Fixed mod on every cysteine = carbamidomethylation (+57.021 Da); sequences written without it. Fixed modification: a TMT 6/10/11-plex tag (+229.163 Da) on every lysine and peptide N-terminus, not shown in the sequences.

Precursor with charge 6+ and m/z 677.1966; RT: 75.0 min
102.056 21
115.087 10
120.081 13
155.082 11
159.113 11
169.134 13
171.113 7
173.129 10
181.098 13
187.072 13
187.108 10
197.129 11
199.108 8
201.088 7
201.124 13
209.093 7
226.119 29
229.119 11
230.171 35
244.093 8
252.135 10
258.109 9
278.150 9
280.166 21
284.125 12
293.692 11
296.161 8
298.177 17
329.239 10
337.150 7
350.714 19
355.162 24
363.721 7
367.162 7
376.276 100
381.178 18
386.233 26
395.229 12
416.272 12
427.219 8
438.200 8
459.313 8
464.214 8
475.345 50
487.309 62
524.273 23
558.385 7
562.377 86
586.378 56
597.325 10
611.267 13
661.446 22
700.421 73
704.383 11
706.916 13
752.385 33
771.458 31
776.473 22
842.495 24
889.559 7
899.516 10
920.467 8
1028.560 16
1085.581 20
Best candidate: VSAVNAAGEGPPGETEPVTVAEPQEPPTVELDVSVK
Match confidence: 0.90
Mods: only the fixed ones | Calculated mass: 4057.1149 Da | Matched intensity: 86% | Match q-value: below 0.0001 | Protein: Titin (Ttn, A2ASS6) | Location: 16865-16900 | Stretches of unproven order: P11-E25, P26-E30
Labelled peaks: y1 at 376.276, y2 at 475.345, y3 at 562.377, y4 at 661.446, y5 at 776.473, y6 at 889.559, y11++ at 706.916, b1 at 329.239, b2 at 416.272, b3 at 487.309, b4 at 586.378, b5 at 700.421, b6 at 771.458, b7 at 842.495, b8 at 899.516, b9 at 1028.560, b10 at 1085.581, a3 at 459.313, a4 at 558.385, internal GP at 155.082, internal VS-CO at 159.113, internal PV-CO at 169.134, internal AV at 171.113, internal VT-CO at 173.129, internal PT-H2O at 181.098, internal GE at 187.072, internal VS at 187.108, internal PV at 197.129, internal PT at 199.108, internal AE at 201.088, internal VT at 201.124, internal PQ at 226.119, internal VE at 229.119, internal GEG at 244.093, internal GPP at 252.135, internal QE at 258.109, internal PPT-H2O at 278.150, internal PVT-H2O at 280.166, internal EGP at 284.125, internal PPT at 296.161, internal PVT at 298.177, internal EPQ-H2O at 337.150, internal EPQ at 355.162, internal EGPP at 381.178, internal PPTV at 395.229, internal TEPV at 427.219, internal PPTVE at 524.273, internal PVTVAE at 597.325, internal PPGETE at 611.267, Imm-E at 102.056, intact tag at 230.171

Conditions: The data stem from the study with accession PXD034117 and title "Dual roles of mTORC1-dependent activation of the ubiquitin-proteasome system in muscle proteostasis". Sampled organism(s): Mus musculus. Experimental condition: material: skeletal muscle. The peptides result from digestion with trypsin. Acquired on Q Exactive HF.